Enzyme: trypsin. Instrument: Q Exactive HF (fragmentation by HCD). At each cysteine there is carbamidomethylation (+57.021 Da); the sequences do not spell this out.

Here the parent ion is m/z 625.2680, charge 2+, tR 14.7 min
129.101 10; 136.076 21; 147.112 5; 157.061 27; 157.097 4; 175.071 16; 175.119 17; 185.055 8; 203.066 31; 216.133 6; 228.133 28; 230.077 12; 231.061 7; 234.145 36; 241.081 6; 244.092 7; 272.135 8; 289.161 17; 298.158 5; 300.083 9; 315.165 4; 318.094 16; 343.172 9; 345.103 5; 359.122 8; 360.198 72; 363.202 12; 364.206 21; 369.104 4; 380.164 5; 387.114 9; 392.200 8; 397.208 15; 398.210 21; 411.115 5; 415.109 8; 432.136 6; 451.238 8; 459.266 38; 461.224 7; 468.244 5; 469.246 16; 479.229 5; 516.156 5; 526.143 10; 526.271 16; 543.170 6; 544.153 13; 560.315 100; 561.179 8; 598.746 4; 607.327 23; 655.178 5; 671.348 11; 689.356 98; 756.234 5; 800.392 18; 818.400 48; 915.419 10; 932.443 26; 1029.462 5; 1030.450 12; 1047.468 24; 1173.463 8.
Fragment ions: 175.119 y1 +R; 289.161 y2 +N; 360.198 y3 +A; 459.266 y4 +V; 560.315 y5 +T; 689.356 y6 +E; 818.400 y7 +E; 932.443 y8 +N; 1047.468 y9 +D; 203.066 b2 +SD; 318.094 b3 +D; 432.136 b4 +N; 561.179 b5 +E; 272.135 y2-17; 343.172 y3-17; 671.348 y6-18; 800.392 y7-18; 915.419 y8-17; 1029.462 y9-18; 1030.450 y9-17; 185.055 b2-18; 300.083 b3-18; 415.109 b4-17; 543.170 b5-18; 544.153 b5-17; 175.071 a2; 230.077 DN internal; 231.061 DD internal; 244.092 NE internal; 345.103 DDN internal; 359.122 DNE internal
Putative peptide: SDDNEETVANR (prob. 99%)
Elemental formula: C47H76N16O24; Matched intensity: 64%; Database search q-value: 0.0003; Observed mass: 1248.521 Da; Residues whose order the peaks leave open: S1-D2